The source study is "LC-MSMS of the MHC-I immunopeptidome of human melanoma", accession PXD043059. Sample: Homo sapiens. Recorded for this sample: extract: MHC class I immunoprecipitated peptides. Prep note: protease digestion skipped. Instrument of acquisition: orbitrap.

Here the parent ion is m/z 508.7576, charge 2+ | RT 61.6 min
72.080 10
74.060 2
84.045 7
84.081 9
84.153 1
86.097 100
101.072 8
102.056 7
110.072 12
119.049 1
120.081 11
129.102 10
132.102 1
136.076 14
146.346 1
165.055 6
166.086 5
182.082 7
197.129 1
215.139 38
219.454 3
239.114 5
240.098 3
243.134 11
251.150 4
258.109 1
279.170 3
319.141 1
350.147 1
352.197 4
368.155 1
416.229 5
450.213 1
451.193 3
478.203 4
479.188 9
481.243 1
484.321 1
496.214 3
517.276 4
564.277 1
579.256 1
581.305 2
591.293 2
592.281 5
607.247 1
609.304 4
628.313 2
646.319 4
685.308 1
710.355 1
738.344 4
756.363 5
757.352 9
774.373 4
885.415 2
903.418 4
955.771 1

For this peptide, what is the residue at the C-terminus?
Phenylalanine (F).

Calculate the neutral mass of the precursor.
Evaluating 2 × (m/z − 1.00728) gives 1015.501 Da.

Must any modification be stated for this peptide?
No modifications to list.

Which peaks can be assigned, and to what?
y1 166.086, y2 279.170, y3 416.229, y4 517.276, y5 646.319, y6 774.373, y7 903.418, b2 243.134, b6 738.344, y5-H2O 628.313, y6-H2O 756.363, y6-NH3 757.352, y7-H2O 885.415, a2 215.139, internal-TH 239.114, internal-EQ-H2O 240.098, internal-HL 251.150, internal-EQ 258.109, internal-ETH-H2O 350.147, internal-THL 352.197, internal-ETH 368.155, internal-ETHL 481.243, internal-QETH 496.214, immonium T 74.060, immonium E-H2O 84.045, immonium L/I 86.097, immonium Q 101.072, immonium E 102.056, immonium H 110.072, immonium F 120.081

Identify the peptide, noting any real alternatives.
LEQETHLF
P(correct): 99%

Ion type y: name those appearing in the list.
y1, y2, y3, y4, y5, y6 and y7.

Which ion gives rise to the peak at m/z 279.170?
That's y2 at m/z 279.170, in other words the last 2 residues (LF), charge 1+.

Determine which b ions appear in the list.
b2 and b6.

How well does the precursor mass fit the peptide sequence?
Error +3.1 ppm vs. calculated m/z 508.7560.